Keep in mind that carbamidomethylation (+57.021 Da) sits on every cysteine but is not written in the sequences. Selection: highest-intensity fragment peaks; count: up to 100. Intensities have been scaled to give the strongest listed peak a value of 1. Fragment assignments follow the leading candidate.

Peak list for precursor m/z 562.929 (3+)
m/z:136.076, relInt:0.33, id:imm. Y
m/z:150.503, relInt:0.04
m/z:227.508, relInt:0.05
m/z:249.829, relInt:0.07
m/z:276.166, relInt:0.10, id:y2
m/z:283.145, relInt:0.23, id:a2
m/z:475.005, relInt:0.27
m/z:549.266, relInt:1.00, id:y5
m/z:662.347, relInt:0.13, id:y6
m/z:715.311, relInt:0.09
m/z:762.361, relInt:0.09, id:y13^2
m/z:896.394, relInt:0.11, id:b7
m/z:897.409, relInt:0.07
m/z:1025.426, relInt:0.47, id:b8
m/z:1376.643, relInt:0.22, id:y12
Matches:
  YFAREDNELGSETR: 90%
Elemental formula: C71H107N21O27 | Intensity explained: 82% | Bonds covered: 6 of 13 | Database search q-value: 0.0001 | Observed mass: 1685.765 Da

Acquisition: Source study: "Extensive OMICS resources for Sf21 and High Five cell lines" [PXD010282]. The study's record names Spodoptera frugiperda and Trichoplusia ni. Conditions of this sample: strain: High Five; material: cells; extract: tryptic peptides, high pH reversed-phase prefractionated; method: MaxQuant Andromeda peak list, HCD FTMS. The protease used was trypsin. Peaks come from MaxQuant's processed lists, in which most multiply charged fragments are given as 1+.